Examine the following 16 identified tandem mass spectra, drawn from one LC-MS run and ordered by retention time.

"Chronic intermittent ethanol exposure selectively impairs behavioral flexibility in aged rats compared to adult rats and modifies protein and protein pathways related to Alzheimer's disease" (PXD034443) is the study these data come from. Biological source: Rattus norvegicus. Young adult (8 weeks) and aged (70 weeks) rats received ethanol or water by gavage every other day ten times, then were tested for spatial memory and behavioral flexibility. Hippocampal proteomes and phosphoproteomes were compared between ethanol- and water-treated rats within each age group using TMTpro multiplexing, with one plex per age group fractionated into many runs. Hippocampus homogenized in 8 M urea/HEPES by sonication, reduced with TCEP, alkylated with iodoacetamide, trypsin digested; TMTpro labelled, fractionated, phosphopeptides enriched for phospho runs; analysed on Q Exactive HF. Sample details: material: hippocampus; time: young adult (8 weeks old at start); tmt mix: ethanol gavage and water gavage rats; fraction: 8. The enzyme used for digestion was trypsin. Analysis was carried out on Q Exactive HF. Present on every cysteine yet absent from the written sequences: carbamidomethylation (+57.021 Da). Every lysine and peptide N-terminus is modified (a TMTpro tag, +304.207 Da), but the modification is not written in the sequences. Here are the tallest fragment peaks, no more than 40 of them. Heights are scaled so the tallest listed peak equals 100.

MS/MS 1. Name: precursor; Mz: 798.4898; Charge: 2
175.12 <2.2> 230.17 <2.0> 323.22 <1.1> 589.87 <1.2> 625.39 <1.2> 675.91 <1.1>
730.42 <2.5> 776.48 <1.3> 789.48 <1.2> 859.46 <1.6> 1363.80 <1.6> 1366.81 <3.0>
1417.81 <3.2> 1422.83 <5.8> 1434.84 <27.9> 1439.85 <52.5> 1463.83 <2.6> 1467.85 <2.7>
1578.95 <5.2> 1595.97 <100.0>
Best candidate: KEAIQATAR
How sure: 90%
Calculated mass: 1594.9652 Da
Bond coverage: 6 of 8
Protein match: Aspartyl aminopeptidase (Dnpep, A6JW17)
Residues: 16-24
Order not shown by the fragments: A3-Q5
Fragment assignments: [(175.12, "y1"), (589.87, "b5^2+"), (625.39, "b6^2+"), (675.91, "b7^2+"), (730.42, "y7"), (789.48, "prec-H2O^2+"), (859.46, "y8"), (1595.97, "prec")]

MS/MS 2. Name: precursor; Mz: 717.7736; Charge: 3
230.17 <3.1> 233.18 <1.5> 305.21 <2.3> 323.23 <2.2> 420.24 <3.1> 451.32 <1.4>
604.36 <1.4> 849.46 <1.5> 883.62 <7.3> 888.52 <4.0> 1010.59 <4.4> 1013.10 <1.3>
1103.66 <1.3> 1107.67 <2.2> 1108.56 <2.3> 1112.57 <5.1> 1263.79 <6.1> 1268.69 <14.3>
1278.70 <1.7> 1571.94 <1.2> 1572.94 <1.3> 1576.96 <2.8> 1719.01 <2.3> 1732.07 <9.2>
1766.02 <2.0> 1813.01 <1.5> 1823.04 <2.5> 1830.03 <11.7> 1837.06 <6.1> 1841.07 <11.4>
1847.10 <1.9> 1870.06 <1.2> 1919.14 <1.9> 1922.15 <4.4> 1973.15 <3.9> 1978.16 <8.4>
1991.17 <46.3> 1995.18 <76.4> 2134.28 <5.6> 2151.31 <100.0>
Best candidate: DAIAGRPPADKK
How sure: 90%
Calculated mass: 2150.2993 Da
Bond coverage: 5 of 11
Order not shown by the fragments: A2-I3, A4-R6, P7-D10
Fragment assignments: [(305.21, "intact tag"), (420.24, "b1"), (451.32, "y1"), (604.36, "b3"), (883.62, "y2"), (888.52, "b6"), (1263.79, "y6"), (1268.69, "b10"), (1732.07, "y11"), (2151.31, "prec")]

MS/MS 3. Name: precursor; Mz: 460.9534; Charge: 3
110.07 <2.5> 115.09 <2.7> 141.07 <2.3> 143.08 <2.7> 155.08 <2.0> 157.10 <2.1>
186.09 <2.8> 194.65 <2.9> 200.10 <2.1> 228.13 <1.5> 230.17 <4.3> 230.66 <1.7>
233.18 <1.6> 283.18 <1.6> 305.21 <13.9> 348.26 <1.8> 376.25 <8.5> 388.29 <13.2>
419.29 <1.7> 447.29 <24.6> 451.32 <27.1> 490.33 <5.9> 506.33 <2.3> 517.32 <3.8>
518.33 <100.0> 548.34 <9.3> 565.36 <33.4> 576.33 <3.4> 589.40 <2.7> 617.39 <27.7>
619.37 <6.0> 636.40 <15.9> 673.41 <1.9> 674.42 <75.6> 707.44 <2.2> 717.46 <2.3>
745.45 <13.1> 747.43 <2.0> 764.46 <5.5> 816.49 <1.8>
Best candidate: AAAVGAANK
How sure: 99%
Calculated mass: 1379.8382 Da
Bond coverage: 8 of 8
Protein match: Vinculin (Vcl, P85972)
Residues: 647-655
Order not shown by the fragments: none
Fragment assignments: [(115.09, "internal AA-CO"), (143.08, "internal AA"), (157.10, "internal VG"), (186.09, "internal AN"), (200.10, "internal GAA"), (228.13, "internal AVG"), (283.18, "y2^2+"), (305.21, "intact tag"), (348.26, "a1"), (376.25, "b1"), (419.29, "a2"), (447.29, "b2"), (451.32, "y1"), (490.33, "a3"), (518.33, "b3"), (548.34, "y2-NH3"), (565.36, "y2"), (589.40, "a4"), (617.39, "b4"), (619.37, "y3-NH3"), (636.40, "y3"), (674.42, "b5"), (707.44, "y4"), (717.46, "a6"), (745.45, "b6"), (747.43, "y5-NH3"), (764.46, "y5"), (816.49, "b7")]

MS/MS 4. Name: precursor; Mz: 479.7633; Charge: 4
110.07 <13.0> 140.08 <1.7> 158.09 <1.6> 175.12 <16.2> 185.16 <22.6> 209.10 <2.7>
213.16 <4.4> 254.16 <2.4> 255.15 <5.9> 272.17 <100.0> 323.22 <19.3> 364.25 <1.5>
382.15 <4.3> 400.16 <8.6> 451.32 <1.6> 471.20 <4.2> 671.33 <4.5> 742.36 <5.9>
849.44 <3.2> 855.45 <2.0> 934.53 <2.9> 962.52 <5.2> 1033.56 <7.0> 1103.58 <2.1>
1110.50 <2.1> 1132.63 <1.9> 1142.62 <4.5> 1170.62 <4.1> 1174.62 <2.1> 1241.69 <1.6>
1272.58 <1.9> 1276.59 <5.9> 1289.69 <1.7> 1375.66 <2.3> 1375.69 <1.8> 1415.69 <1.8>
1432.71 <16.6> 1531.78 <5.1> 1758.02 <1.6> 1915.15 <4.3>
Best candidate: IVGSNASQLAHFDPR
How sure: 90%
Calculated mass: 1915.0236 Da
Bond coverage: 5 of 14
Protein match: Glycerol-3-phosphate dehydrogenase [NAD(+)], cytoplasmic (Gpd1, O35077)
Residues: 21-35
Order not shown by the fragments: I1-Q8, H11-D13
Fragment assignments: [(110.07, "H immonium"), (158.09, "y1-NH3"), (175.12, "y1"), (209.10, "internal AH"), (254.16, "y2-H2O"), (255.15, "y2-NH3"), (272.17, "y2"), (400.16, "internal HFD"), (471.20, "internal AHFD"), (671.33, "y5"), (742.36, "y6"), (855.45, "y7")]

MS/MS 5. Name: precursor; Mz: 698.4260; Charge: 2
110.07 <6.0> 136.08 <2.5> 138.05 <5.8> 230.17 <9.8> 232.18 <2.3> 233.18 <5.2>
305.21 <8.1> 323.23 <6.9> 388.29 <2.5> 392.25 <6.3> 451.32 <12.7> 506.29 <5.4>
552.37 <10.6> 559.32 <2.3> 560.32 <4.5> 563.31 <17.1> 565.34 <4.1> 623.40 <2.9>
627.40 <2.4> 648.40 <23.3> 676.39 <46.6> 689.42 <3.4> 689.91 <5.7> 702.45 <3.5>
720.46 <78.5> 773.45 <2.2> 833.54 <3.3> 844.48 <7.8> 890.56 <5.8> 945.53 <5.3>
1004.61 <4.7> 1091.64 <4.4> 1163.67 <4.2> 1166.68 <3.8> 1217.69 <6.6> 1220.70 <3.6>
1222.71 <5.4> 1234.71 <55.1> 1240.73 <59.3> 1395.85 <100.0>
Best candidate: SNGLPATK
How sure: 99%
Calculated mass: 1394.8379 Da
Bond coverage: 7 of 7
Protein match: Protein piccolo (Pclo, Q9JKS6)
Residues: 2419-2426
Order not shown by the fragments: none
Fragment assignments: [(305.21, "intact tag"), (392.25, "b1"), (451.32, "y1"), (506.29, "b2"), (552.37, "y2"), (563.31, "b3"), (623.40, "y3"), (648.40, "a4"), (676.39, "b4"), (689.42, "prec-H2O^2+"), (689.91, "prec-NH3^2+"), (702.45, "y4-H2O"), (720.46, "y4"), (773.45, "b5"), (833.54, "y5"), (844.48, "b6"), (890.56, "y6"), (945.53, "b7"), (1004.61, "y7"), (1395.85, "prec")]

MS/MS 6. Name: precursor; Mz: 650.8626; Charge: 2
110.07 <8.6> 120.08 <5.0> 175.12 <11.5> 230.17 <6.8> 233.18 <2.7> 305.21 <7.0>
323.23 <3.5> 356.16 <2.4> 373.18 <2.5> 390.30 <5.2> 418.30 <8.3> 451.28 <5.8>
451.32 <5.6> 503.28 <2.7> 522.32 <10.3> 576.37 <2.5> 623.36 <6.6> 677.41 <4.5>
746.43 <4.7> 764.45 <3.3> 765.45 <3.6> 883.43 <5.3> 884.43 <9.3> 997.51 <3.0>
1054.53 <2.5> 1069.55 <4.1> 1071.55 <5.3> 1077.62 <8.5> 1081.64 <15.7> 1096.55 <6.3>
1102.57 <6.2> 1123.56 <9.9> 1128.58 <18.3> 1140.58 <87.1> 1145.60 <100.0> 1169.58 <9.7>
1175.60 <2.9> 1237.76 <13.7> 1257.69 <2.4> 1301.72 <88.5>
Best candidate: IGTTSFSQR
How sure: 90%
Calculated mass: 1299.7108 Da
Bond coverage: 5 of 8
Order not shown by the fragments: G2-T3, F6-Q8
Fragment assignments: [(120.08, "F immonium"), (175.12, "y1"), (305.21, "intact tag"), (373.18, "y3-NH3"), (390.30, "a1"), (418.30, "b1"), (576.37, "b3"), (677.41, "b4"), (746.43, "b5-H2O"), (764.45, "b5"), (883.43, "y8")]

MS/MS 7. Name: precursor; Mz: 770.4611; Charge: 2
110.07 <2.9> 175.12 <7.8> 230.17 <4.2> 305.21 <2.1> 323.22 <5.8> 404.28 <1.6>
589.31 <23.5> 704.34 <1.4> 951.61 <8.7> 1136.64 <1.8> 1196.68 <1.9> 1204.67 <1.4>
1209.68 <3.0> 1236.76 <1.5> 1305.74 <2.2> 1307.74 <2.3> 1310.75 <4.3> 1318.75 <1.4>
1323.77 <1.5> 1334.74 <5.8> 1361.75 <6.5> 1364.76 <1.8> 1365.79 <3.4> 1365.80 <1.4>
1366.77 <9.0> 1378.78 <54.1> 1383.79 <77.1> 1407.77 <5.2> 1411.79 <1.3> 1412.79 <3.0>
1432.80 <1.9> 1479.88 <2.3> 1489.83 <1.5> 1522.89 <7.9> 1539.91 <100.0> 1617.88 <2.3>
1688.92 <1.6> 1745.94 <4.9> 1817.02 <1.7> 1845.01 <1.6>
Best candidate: VKDWVER
How sure: 90%
Calculated mass: 1538.9066 Da
Bond coverage: 5 of 6
Protein match: Acetyl-CoA carboxylase 1 (Acaca, P11497)
Residues: 877-883
Order not shown by the fragments: W4-V5
Fragment assignments: [(175.12, "y1"), (305.21, "intact tag"), (404.28, "b1"), (589.31, "y4"), (704.34, "y5"), (951.61, "b3"), (1136.64, "y6"), (1236.76, "b5"), (1365.80, "b6"), (1539.91, "prec")]

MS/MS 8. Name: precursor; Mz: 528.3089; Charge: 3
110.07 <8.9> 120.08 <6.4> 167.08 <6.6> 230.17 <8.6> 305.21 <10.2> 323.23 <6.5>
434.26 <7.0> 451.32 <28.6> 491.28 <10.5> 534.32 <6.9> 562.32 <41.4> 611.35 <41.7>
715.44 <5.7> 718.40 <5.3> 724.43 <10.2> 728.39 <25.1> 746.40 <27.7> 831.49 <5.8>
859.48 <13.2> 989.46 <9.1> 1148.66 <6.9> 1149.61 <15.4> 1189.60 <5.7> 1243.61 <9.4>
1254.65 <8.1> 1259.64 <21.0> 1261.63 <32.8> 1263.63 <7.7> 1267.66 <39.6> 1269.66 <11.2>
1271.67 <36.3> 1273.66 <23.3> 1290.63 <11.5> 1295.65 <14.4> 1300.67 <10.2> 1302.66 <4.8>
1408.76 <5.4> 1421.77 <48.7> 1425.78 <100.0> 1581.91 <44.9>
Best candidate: EGAPSLLCK
How sure: 99%
Calculated mass: 1581.9046 Da
Bond coverage: 7 of 8
Protein match: Neurochondrin (Ncdn, O35095)
Residues: 484-492
Order not shown by the fragments: P4-S5
Fragment assignments: [(305.21, "intact tag"), (434.26, "b1"), (451.32, "y1"), (491.28, "b2"), (534.32, "a3"), (562.32, "b3"), (611.35, "y2"), (718.40, "a5"), (724.43, "y3"), (728.39, "b5-H2O"), (746.40, "b5"), (831.49, "a6"), (859.48, "b6")]

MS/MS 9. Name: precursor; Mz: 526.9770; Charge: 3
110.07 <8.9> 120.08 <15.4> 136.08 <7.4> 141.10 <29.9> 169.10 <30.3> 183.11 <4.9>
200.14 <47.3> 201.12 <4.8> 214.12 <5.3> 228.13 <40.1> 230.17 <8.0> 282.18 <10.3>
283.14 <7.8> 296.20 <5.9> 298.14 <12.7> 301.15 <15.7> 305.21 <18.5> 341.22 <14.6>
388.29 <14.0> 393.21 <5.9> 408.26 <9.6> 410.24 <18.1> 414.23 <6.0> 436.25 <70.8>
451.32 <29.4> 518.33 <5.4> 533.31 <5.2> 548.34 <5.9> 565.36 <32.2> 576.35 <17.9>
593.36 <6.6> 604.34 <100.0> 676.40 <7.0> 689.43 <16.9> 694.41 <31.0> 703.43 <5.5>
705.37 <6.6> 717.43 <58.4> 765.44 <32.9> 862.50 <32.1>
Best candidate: MPALPAENK
How sure: 99%
Calculated mass: 1577.9096 Da
Bond coverage: 8 of 8
Protein match: Centrosomal protein of 41 kDa (Cep41, Q4KM37)
Residues: 257-265
Order not shown by the fragments: none
Fragment assignments: [(141.10, "internal PA-CO"), (169.10, "internal PA"), (282.18, "internal PAL"), (298.14, "internal PAE"), (305.21, "intact tag"), (408.26, "a1"), (436.25, "b1"), (451.32, "y1"), (533.31, "b2"), (548.34, "y2-NH3"), (565.36, "y2"), (576.35, "a3"), (604.34, "b3"), (676.40, "y3-H2O"), (689.43, "a4"), (694.41, "y3"), (717.43, "b4"), (765.44, "y4"), (862.50, "y5")]

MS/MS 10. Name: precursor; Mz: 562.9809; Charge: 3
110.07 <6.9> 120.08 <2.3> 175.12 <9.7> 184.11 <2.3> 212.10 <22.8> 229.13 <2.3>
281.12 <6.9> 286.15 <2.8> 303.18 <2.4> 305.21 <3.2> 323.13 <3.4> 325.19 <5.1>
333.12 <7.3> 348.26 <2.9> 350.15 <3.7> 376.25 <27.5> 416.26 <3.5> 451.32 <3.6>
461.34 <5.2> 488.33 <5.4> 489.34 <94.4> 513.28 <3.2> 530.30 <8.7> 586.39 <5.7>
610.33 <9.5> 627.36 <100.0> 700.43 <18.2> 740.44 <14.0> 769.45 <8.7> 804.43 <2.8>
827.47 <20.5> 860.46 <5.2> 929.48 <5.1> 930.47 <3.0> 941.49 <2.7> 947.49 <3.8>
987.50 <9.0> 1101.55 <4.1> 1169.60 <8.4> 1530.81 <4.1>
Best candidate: ALPNCSLPNLQR
How sure: 99%
Calculated mass: 1685.9208 Da
Bond coverage: 11 of 11
Protein match: Tetratricopeptide repeat protein 39C (Ttc39c, Q0VGK2)
Residues: 398-409
Order not shown by the fragments: none
Fragment assignments: [(175.12, "y1"), (184.11, "internal PN-CO"), (212.10, "internal PN"), (286.15, "y2-NH3"), (303.18, "y2"), (305.21, "intact tag"), (325.19, "internal LPN"), (348.26, "a1"), (376.25, "b1"), (416.26, "y3"), (461.34, "a2"), (489.34, "b2"), (513.28, "y4-NH3"), (530.30, "y4"), (586.39, "b3"), (610.33, "y5-NH3"), (627.36, "y5"), (700.43, "b4"), (740.44, "y6"), (827.47, "y7"), (860.46, "b5"), (929.48, "b6-H2O"), (930.47, "b6-NH3"), (947.49, "b6"), (987.50, "y8"), (1101.55, "y9")]

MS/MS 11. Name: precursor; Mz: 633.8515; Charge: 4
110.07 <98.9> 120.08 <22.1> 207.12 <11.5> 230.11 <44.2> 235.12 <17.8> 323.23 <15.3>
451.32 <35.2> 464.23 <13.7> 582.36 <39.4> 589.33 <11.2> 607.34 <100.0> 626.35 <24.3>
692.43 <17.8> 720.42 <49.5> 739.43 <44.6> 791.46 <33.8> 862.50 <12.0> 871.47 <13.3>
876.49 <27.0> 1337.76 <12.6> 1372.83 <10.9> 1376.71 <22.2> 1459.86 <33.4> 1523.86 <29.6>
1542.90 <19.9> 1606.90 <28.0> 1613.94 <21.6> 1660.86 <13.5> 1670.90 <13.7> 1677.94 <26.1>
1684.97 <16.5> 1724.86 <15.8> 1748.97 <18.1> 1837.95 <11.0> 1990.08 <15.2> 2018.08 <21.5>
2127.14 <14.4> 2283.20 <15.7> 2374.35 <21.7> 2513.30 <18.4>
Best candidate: SGTGIAAM[+15.9949]SVM[+15.9949]RPELIMK
How sure: 99%
Calculated mass: 2531.3771 Da
Bond coverage: 10 of 17
Protein match: V-type proton ATPase 16 kDa proteolipid subunit c (Atp6v0c, P63081)
Residues: 37-54
Order not shown by the fragments: S1-G4, S9-V10, M11-E14
Fragment assignments: [(451.32, "y1"), (582.36, "y2"), (589.33, "b4-H2O"), (607.34, "b4"), (692.43, "a5"), (720.42, "b5"), (791.46, "b6"), (862.50, "b7"), (871.47, "y12^2+"), (1337.76, "y8"), (1372.83, "y9-CH4SO"), (1459.86, "y10-CH4SO"), (1523.86, "y10"), (1606.90, "y11-CH4SO"), (1660.86, "b14-CH4SO"), (1670.90, "y11"), (1677.94, "y12-CH4SO"), (1724.86, "b14"), (1748.97, "y13-CH4SO"), (1837.95, "b15"), (2018.08, "b17-CH4SO")]

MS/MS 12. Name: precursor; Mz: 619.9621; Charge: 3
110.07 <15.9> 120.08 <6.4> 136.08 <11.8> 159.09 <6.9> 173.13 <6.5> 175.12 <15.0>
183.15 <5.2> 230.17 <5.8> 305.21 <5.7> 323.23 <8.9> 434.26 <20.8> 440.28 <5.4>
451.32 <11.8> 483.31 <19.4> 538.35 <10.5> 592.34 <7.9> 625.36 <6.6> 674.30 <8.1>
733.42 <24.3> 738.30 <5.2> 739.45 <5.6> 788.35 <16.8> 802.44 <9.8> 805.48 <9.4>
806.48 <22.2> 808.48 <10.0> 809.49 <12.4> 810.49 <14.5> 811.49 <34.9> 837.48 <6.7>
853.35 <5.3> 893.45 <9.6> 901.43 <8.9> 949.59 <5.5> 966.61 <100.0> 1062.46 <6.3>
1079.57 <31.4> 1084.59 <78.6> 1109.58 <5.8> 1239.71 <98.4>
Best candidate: EWLCLNCQM[+15.9949]QR
How sure: 90%
Calculated mass: 1856.8656 Da
Bond coverage: 5 of 10
Order not shown by the fragments: W2-L3, L5-N6, C7-Q10
Fragment assignments: [(159.09, "W immonium"), (175.12, "y1"), (305.21, "intact tag"), (434.26, "b1"), (592.34, "a2"), (674.30, "y5-CH4SO"), (733.42, "b3"), (738.30, "y5"), (788.35, "y6-CH4SO"), (893.45, "b4"), (901.43, "y7-CH4SO")]

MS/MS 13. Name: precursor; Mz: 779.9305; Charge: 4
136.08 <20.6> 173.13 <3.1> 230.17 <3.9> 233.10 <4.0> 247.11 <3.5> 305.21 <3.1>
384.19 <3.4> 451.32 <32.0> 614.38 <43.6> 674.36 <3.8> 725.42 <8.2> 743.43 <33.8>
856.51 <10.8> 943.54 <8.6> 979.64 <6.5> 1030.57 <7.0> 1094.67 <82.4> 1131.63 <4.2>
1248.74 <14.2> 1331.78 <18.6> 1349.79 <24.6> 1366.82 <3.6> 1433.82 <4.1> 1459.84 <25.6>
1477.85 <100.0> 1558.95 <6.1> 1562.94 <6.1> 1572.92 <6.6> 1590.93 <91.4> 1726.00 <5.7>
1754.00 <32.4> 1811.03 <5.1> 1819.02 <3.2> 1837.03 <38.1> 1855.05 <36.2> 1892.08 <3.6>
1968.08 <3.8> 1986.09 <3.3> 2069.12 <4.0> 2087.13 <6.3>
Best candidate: KEIDPGTQLYTMTSSLEYK
How sure: 99%
Calculated mass: 3115.6933 Da
Bond coverage: 15 of 18
Protein match: CD166 antigen (Alcam, O35112)
Residues: 190-208
Order not shown by the fragments: K1-I3, P5-G6
Fragment assignments: [(136.08, "Y immonium"), (233.10, "internal TM"), (305.21, "intact tag"), (384.19, "internal PGTQ"), (451.32, "y1"), (614.38, "y2"), (743.43, "y3"), (856.51, "y4"), (943.54, "y5"), (979.64, "b3"), (1030.57, "y6"), (1094.67, "b4"), (1131.63, "y7"), (1248.74, "b6"), (1331.78, "b7-H2O"), (1349.79, "b7"), (1459.84, "b8-H2O"), (1477.85, "b8"), (1562.94, "a9"), (1572.92, "b9-H2O"), (1590.93, "b9"), (1726.00, "a10"), (1754.00, "b10"), (1837.03, "b11-H2O"), (1855.05, "b11"), (1968.08, "b12-H2O"), (1986.09, "b12"), (2069.12, "b13-H2O"), (2087.13, "b13")]

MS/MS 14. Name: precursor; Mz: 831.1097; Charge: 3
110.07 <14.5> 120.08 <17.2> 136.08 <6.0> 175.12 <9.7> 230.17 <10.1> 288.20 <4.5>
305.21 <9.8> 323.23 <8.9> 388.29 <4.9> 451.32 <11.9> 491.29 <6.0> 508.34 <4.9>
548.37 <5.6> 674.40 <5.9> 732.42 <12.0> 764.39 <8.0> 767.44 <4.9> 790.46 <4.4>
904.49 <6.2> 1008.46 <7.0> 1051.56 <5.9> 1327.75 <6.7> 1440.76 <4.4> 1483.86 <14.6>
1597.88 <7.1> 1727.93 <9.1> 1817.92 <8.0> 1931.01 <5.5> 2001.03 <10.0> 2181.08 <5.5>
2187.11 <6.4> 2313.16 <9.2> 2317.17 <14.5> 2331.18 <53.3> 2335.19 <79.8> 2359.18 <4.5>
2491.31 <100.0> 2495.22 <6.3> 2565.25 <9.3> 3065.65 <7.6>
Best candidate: WGTDEDKFTEILCLR
How sure: 99%
Calculated mass: 2490.3074 Da
Bond coverage: 9 of 14
Protein match: Annexin A3 (Anxa3, P14669)
Residues: 191-205
Order not shown by the fragments: G2-D4, E5-D6, T9-E10, L12-C13
Fragment assignments: [(120.08, "F immonium"), (175.12, "y1"), (288.20, "y2"), (305.21, "intact tag"), (491.29, "b1"), (674.40, "y5"), (764.39, "b4"), (904.49, "y7"), (1008.46, "b6"), (1051.56, "y8"), (1440.76, "b7"), (1483.86, "y9"), (1727.93, "y11"), (1817.92, "b10"), (1931.01, "b11"), (2001.03, "y14"), (2187.11, "b13-NH3"), (2491.31, "prec")]

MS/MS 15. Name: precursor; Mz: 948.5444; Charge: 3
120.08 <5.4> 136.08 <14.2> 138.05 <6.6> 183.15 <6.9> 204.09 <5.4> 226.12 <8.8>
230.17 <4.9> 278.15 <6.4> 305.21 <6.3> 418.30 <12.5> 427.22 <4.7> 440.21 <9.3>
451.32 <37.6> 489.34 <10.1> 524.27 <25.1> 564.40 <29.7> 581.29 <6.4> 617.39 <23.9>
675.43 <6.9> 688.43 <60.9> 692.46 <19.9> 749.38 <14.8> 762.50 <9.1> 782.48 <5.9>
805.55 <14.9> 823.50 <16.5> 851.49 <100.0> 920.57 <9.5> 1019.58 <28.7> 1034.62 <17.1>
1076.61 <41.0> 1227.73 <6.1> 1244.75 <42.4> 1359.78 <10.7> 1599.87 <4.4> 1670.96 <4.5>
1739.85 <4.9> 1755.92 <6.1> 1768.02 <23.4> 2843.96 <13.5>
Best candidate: LAQAYPAGPPTLDPINDLQLK
How sure: 99%
Calculated mass: 2842.6090 Da
Bond coverage: 16 of 20
Order not shown by the fragments: P6-A7, P10-L12, P14-I15
Fragment assignments: [(136.08, "Y immonium"), (226.12, "internal PAG"), (305.21, "intact tag"), (418.30, "b1"), (427.22, "internal PTLD"), (440.21, "internal DPIN"), (451.32, "y1"), (489.34, "b2"), (524.27, "internal PPTLD"), (564.40, "y2"), (617.39, "b3"), (675.43, "y3-NH3"), (688.43, "b4"), (692.46, "y3"), (805.55, "y4"), (823.50, "a5"), (851.49, "b5"), (920.57, "y5"), (1019.58, "b7"), (1034.62, "y6"), (1076.61, "b8"), (1227.73, "y8-NH3"), (1244.75, "y8"), (1359.78, "y9"), (1599.87, "b13"), (1670.96, "y12"), (1768.02, "y13")]

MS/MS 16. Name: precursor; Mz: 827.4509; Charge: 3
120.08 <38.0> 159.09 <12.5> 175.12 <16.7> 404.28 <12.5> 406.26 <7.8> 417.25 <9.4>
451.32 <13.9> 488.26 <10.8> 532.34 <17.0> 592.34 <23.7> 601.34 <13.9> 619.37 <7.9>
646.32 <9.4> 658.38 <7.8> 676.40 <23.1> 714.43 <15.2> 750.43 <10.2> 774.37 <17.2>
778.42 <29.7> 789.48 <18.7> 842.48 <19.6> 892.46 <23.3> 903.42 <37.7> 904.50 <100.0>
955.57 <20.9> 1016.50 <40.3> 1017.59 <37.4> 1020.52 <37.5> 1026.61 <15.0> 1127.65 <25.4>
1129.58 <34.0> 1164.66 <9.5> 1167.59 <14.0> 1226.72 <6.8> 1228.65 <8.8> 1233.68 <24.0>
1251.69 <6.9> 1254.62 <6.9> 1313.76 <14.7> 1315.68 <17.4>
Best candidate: TWWNQFSVTALQLLQANR
How sure: 99%
Calculated mass: 2479.3297 Da
Bond coverage: 15 of 17
Protein match: Synaptic vesicle membrane protein VAT-1 homolog (Vat1, Q3MIE4)
Residues: 315-332
Order not shown by the fragments: Q15-N17
Fragment assignments: [(120.08, "F immonium"), (159.09, "W immonium"), (175.12, "y1"), (406.26, "b1"), (488.26, "y4"), (592.34, "b2"), (601.34, "y5"), (714.43, "y6"), (750.43, "a3"), (778.42, "b3"), (842.48, "y7"), (892.46, "b4"), (955.57, "y8"), (1020.52, "b5"), (1026.61, "y9"), (1127.65, "y10"), (1167.59, "b6"), (1226.72, "y11"), (1254.62, "b7"), (1313.76, "y12")]
Further peaks fit a co-eluting peptide: VQSGLDLFSVLLEQNDLER [z=3] - y3 417.25, b2 532.34, b3 619.37, y5 646.32, b4 676.40, y6 774.37, b5 789.48, y7 903.42, b6 904.50, y8 1016.50, b7 1017.59, y9 1129.58, b8 1164.66, y10 1228.65, b9 1251.69, y11 1315.68